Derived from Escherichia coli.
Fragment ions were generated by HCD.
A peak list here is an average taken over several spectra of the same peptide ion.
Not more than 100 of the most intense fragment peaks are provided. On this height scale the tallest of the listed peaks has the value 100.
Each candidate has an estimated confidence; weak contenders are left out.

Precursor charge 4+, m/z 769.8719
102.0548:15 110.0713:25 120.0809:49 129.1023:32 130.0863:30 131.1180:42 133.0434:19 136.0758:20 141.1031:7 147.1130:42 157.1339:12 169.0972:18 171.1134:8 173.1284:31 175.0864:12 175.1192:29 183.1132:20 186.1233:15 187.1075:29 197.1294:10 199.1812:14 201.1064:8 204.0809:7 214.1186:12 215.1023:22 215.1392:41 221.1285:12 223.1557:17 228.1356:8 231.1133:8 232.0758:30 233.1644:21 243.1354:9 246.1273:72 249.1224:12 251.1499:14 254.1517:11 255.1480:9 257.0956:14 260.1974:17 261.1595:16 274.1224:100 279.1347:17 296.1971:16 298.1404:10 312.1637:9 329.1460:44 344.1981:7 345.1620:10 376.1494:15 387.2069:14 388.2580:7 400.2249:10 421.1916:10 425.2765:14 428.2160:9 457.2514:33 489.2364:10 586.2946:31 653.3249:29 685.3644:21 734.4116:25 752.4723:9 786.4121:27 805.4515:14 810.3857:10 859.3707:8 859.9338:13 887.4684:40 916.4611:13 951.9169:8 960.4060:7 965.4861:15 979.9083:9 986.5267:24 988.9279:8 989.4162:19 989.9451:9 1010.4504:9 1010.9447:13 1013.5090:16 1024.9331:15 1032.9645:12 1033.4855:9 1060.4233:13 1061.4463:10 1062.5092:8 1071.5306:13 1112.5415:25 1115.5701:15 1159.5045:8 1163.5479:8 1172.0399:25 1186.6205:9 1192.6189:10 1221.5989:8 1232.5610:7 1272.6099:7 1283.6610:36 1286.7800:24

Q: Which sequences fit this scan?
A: IC[Carbamidomethyl]LFTVSDDGHLVAQDPAEVTTVEGAGPR plus a sodium ion in place of a proton (+21.982 Da), site not determined
Confidence: 99%

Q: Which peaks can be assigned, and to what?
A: 102.0548 imm E, 110.0713 imm H, 120.0809 imm F, 133.0434 imm C(cam), 175.1192 y1, 246.1273 a2, 255.1480 y2-NH3, 274.1224 b2, 298.1404 internal PAE, 312.1637 y3-NH3, 387.2069 b3, 421.1916 internal C[Carbamidomethyl]LF, 457.2514 y5, 586.2946 y6, 685.3644 y7, 786.4121 y8, 810.3857 y16(2+), 887.4684 y9, 916.4611 y18(2+), 986.5267 y10, 1013.5090 y20(2+), 1062.5092 y21-NH3(2+), 1115.5701 y11, 1172.0399 y23(2+), 1186.6205 y12, 1283.6610 y13

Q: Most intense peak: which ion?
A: m/z 274.1224 is labelled b2, which refers to the first 2 residues (IC), charge 1+.

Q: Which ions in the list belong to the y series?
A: y1, y5, y6, y7, y8, y9, y10, y11, y12, y13, y16, y18, y20 and y23.